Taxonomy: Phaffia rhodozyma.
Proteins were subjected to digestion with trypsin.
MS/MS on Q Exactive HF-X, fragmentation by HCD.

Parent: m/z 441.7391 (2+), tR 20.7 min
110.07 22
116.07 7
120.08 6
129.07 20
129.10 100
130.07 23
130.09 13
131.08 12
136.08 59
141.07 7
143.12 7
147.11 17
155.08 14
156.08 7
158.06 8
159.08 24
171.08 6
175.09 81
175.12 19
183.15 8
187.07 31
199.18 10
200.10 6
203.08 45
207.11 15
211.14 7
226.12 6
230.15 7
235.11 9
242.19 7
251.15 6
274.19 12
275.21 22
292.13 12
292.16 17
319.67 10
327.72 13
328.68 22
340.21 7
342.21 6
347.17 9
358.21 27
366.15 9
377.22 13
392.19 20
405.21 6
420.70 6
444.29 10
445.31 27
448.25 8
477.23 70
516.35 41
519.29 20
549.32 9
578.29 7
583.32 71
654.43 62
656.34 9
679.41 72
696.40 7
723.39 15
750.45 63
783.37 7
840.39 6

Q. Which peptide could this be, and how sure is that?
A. GEIPQGPGK (near certain, 98%)

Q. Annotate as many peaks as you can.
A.
- y1, 147.11
- y4, 358.21
- y6, 583.32
- y6^2, 292.16
- y7, 696.40
- b2, 187.07
- y1-18, 129.10
- y1-17, 130.09
- a2, 159.08
Probably mixed in: MAYAGLKK/2 at m/z 441.25, with b2 203.08, y2 275.21, b3 366.15, y4 445.31, y5 516.35, y6 679.41, y7 750.45